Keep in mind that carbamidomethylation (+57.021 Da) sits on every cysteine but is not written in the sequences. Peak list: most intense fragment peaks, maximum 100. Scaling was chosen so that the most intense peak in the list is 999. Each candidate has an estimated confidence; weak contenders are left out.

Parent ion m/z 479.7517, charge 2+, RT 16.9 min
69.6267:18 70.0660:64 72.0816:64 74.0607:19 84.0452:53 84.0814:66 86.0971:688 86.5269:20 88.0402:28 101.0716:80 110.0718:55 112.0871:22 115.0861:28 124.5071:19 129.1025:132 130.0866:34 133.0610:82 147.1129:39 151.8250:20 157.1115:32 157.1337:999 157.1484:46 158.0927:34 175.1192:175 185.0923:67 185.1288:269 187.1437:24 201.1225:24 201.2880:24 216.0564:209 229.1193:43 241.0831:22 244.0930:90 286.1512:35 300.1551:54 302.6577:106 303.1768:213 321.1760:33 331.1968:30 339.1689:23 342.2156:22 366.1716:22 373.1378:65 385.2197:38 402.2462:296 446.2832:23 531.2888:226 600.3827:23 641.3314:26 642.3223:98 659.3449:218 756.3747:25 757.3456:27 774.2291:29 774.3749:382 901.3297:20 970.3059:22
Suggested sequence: ALDQEVGAR [high, 99%]
Mods: none | Taxon: Echinococcus multilocularis | Precursor neutral mass: 957.489 Da
Annotation: 72.0816 (Imm-V); 84.0452 (Imm-E-H2O); 86.0971 (Imm-L/I); 88.0402 (Imm-D); 101.0716 (Imm-Q); 112.0871 (Imm-R-NH3); 157.1337 (a2); 158.0927 (y1-NH3); 175.1192 (y1); 185.1288 (b2); 201.1225 (int. LD-CO); 229.1193 (int. LD); 244.0930 (int. DQ); 286.1512 (y3-NH3); 300.1551 (b3); 303.1768 (y3); 321.1760 (y6-H2O^2); 373.1378 (int. DQE); 385.2197 (y4-NH3); 402.2462 (y4); 531.2888 (y5); 641.3314 (y6-H2O); 642.3223 (y6-NH3); 659.3449 (y6); 757.3456 (y7-NH3); 774.3749 (y7)

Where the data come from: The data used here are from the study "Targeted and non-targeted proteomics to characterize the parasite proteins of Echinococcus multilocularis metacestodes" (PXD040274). In terms of species, the sample is from Echinococcus multilocularis. Enzyme used for proteolysis: trypsin. Fragmentation was carried out by HCD.